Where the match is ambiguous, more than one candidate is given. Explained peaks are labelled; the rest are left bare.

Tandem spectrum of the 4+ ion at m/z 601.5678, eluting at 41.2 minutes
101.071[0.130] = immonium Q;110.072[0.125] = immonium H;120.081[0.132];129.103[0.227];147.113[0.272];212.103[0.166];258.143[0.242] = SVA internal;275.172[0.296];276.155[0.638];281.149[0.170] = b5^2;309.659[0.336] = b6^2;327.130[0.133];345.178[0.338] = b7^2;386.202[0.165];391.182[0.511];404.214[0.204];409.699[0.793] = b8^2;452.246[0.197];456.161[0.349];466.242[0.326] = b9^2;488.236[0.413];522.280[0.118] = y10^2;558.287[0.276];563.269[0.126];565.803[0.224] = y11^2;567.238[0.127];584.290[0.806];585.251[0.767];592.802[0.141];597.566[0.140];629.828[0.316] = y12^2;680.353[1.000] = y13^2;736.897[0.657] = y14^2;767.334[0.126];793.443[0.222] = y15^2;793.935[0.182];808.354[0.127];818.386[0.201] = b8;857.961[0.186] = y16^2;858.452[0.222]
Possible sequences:
1. ARVD[Dehydrated]HGAEIITQSPSRSSVASPR, probability 35%
Measured neutral mass: 2402.242 Da

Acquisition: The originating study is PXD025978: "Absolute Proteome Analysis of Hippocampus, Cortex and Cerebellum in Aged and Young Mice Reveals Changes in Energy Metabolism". The biological material was derived from Mus musculus. The sample: strain: C57BL/10J; extract: SDS lysate, MED FASP LysC and trypsin digest. Enzyme: trypsin. The instrument was Q Exactive HF, and the fragmentation method was HCD.